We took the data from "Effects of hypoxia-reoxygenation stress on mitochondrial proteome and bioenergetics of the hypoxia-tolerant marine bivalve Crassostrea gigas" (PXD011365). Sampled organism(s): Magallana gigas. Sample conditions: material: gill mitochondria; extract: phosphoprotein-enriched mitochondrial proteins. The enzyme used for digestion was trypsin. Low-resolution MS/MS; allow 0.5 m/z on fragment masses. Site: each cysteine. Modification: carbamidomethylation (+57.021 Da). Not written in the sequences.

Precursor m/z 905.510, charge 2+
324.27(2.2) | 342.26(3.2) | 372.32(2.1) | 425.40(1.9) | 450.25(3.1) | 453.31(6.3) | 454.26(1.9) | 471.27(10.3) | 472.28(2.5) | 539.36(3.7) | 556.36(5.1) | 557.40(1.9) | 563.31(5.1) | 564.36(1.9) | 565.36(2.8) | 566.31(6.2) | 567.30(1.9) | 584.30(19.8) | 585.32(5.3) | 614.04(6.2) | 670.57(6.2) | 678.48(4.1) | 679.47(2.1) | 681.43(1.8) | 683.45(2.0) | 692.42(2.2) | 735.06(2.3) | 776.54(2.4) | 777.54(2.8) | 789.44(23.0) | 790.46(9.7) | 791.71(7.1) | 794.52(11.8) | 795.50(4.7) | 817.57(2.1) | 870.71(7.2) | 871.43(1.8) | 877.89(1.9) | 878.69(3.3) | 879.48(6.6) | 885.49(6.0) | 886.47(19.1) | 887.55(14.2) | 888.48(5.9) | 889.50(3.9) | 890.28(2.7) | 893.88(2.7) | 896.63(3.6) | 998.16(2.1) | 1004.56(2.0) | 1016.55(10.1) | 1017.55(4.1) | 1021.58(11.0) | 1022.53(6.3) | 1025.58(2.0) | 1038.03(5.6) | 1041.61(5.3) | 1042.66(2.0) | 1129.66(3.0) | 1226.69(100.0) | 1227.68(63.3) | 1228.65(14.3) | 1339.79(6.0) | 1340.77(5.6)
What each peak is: 450.25 = y3 +FQR; 563.31 = y4 +L; 692.42 = y5 +E; 789.44 = y6 +P; 1016.55 = y8 +IN; 1129.66 = y9 +L; 565.36 = y9++; 1226.69 = y10 +P; 614.04 = y10++; 1339.79 = y11 +L; 670.57 = y11++; 735.06 = y12++ +E; 342.26 = b3 +EVI; 471.27 = b4 +E; 584.30 = b5 +L; 681.43 = b6 +P; 794.52 = b7 +L; 1021.58 = b9 +IN; 885.49 = y7-H2O; 886.47 = y7-NH3; 324.27 = b3-H2O; 453.31 = b4-H2O; 566.31 = b5-H2O; 776.54 = b7-H2O; 1004.56 = b9-NH3; 556.36 = a5; 896.63 = prec-H2O++; 472.28 = b4 iso1; 564.36 = y4 iso1; 585.32 = b5 iso1; 790.46 = y6 iso1; 795.50 = b7 iso1; 1017.55 = y8 iso1; 1022.53 = b9 iso1; 1227.68 = y10 iso1; 1340.77 = y11 iso1
Match: EVIELPLINPELFQR
P(correct): 0.99
PTMs: none
Theoretical neutral mass: 1809.0036 Da
Share of listed intensity explained: 77%
Bond coverage: 9 of 14
Neutral mass: 1809.005 Da